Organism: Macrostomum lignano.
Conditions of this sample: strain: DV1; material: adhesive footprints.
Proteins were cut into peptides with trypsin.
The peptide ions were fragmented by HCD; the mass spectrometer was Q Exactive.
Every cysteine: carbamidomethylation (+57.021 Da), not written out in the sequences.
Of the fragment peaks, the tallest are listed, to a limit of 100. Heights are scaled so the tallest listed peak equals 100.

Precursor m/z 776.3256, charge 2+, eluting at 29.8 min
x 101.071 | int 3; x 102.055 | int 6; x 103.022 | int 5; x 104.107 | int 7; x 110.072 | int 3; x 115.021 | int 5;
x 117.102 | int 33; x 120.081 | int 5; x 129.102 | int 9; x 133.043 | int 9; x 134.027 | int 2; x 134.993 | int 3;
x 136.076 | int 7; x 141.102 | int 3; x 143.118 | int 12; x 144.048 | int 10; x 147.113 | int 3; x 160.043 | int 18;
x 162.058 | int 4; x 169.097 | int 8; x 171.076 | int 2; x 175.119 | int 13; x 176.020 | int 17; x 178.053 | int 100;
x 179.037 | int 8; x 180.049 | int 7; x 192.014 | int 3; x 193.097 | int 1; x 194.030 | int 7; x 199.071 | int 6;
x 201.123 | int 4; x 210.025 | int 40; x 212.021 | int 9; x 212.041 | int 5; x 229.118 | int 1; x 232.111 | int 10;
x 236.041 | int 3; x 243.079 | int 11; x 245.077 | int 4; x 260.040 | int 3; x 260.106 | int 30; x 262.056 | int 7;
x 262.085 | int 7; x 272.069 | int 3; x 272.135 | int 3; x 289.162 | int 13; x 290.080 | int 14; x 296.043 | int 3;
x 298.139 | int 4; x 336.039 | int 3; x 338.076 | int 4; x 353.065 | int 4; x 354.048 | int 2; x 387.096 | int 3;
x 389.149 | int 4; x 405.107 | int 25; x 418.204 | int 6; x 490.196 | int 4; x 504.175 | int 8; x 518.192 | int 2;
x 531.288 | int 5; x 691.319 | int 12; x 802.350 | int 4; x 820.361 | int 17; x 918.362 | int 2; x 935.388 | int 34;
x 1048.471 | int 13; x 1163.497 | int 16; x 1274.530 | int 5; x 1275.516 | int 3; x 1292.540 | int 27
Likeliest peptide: VCEDIDECLENR (confident)
Mods: only the fixed ones | Molecular formula: C60H98N18O26S2 | Backbone bonds with an ion: 10 of 11 | Residues the ladder does not order: V1-C2
Peak labels:
imm. E	102.055
imm. C(cam)	133.043
y1	175.119
a2	232.111
b2	260.106
y2-NH3	272.135
y2	289.162
int(CED-H2O)	387.096
b3	389.149
int(CED)	405.107
y3	418.204
b4	504.175
int(CEDI)	518.192
y4	531.288
y5	691.319
y6-H2O	802.350
y6	820.361
y7-NH3	918.362
y7	935.388
y8	1048.471
y9	1163.497
y10-H2O	1274.530
y10-NH3	1275.516
y10	1292.540